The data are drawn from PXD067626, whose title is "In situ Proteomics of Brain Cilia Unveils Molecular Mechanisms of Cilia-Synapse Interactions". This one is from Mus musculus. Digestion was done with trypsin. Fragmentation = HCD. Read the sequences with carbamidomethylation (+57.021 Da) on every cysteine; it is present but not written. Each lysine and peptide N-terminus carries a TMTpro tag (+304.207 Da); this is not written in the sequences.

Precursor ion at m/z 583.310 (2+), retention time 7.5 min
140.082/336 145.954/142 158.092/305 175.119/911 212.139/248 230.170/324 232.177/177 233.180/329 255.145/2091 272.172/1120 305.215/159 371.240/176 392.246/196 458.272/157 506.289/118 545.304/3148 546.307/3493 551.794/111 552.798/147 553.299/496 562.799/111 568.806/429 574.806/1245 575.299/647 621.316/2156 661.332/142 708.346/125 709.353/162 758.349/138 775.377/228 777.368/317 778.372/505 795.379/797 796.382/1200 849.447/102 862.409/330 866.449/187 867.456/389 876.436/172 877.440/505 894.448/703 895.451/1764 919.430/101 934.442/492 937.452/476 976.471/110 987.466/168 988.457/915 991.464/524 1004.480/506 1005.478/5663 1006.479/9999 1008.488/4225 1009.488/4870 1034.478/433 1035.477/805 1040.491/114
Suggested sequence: SNDSSVPR
Certainty: near certain
Competing matches: none found
Mods: only the fixed ones
Elemental formula: C41[13C]7H81N13[15N]2O18
Calculated mass: 1164.6060 Da
Intensity explained: 23%
Bonds covered: 7 of 7
Source protein: Sec1 family domain-containing protein 1 (Scfd1, Q8BRF7)
Protein positions: 573-580
Protein's organism: Mus musculus
Fragment matches: y1-NH3 158.092; y1 175.119; y2-NH3 255.145; y2 272.172; whole tag 305.215; y3 371.240; b1 392.246; y4 458.272; b2 506.289; y5 545.304; b3 621.316; b4 708.346; b5-H2O 777.368; b5 795.379; a6 866.449; b6-H2O 876.436; b6 894.448